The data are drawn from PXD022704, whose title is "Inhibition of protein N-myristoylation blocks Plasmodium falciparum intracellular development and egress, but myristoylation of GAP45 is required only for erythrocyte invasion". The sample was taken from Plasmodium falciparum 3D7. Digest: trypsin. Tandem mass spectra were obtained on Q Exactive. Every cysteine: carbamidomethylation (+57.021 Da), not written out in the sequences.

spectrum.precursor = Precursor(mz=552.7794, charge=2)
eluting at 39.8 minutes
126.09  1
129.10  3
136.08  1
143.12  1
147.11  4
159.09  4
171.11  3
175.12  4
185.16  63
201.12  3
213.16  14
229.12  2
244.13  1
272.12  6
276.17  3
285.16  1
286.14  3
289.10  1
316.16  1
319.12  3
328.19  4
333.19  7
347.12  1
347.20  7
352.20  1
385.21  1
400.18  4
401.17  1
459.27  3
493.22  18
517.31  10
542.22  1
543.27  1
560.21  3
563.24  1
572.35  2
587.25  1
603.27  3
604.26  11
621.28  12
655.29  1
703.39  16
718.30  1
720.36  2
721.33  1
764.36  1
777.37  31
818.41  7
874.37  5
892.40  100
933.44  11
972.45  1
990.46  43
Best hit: IVDGVQCWK (prob. 99%)
Mods: only the fixed ones
Molecular formula: C49H77N13O14S
Theoretical neutral mass: 1103.5434 Da
Explained intensity: 67%
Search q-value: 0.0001
Organism: Plasmodium falciparum
Neutral mass: 1103.544 Da
Order not shown by the fragments: I1-V2
Matched peaks:
147.11: y1
333.19: y2
493.22: y3
621.28: y4
777.37: y6
892.40: y7
213.16: b2
328.19: b3
385.21: b4
129.10: y1-18
316.16: y2-17
603.27: y4-18
604.26: y4-17
185.16: a2
272.12: internal VDG
285.16: internal GVQ
289.10: internal QC
319.12: internal CW-28
347.12: internal CW
400.18: internal DGVQ
159.09: imm W